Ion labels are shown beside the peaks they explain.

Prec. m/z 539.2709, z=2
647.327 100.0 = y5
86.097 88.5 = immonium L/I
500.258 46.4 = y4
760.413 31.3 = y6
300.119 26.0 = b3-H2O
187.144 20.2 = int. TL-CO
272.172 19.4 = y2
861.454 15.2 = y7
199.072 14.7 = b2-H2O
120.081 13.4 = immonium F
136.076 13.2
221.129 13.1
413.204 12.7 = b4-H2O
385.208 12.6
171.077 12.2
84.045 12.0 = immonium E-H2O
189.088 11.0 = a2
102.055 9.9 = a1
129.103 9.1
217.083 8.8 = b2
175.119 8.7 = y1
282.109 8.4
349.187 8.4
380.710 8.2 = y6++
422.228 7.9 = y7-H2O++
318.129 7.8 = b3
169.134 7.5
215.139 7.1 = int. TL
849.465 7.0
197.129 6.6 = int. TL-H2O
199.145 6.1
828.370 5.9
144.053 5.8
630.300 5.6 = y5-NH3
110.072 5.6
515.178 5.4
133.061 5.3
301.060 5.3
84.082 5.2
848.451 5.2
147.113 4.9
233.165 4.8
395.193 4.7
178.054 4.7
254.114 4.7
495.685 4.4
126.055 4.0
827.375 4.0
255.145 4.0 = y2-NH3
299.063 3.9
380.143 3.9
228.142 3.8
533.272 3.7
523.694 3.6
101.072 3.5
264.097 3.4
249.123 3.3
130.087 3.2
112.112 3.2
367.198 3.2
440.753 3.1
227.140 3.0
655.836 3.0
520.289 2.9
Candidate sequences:
1. ESTLFNNPR (confident)
Calculated mass: 1076.5251 Da
Intensity explained: 68%
Cleavages seen: 6 of 8
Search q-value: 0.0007
Neutral mass: 1076.527 Da

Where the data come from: Species in the dataset: Caenorhabditis briggsae and Pristionchus pacificus. Recorded for this sample: material: whole animals (gravid adults); genotype: wild type; treatment: IgG control (rabbit IgG); time: adult; extract: immunoprecipitation. Digestion of the proteins employed trypsin. Acquisition details: instrument Q Exactive Plus, fragmentation HCD.